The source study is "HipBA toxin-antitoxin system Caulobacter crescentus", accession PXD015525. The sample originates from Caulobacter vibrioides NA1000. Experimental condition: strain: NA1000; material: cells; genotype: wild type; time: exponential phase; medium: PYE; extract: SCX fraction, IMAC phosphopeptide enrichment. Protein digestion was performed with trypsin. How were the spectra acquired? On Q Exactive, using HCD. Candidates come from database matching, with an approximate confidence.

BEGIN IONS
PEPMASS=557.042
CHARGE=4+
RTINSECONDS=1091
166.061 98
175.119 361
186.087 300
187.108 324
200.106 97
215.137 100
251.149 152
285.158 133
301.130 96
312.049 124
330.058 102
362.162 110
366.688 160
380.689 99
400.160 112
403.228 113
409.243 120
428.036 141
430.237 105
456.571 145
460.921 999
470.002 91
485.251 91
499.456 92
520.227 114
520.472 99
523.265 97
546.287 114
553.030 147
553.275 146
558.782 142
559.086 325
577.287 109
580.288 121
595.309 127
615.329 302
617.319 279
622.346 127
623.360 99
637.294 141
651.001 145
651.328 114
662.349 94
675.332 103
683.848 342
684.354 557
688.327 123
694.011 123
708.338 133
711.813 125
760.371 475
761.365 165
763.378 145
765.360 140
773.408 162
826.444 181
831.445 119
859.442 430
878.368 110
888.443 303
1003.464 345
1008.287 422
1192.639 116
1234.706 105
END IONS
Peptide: VFRDNQVHLEQLRADQEK 90%
Modifications: none
Backbone bonds with an ion: 5 of 17
Organism: Caulobacter vibrioides
Observed mass: 2224.139 Da
Peaks accounted for: 430.237: y(7)++, 558.782: y(9)++, 615.329: y(10)++, 760.371: b(6), 380.689: b(6)++, 859.442: b(7), 683.848: b(11)++, 485.251: y(8)-H2O++, 546.287: b(9)-H2O++, 675.332: b(11)-NH3++, 831.445: a(7), 684.354: b(11)++ M+1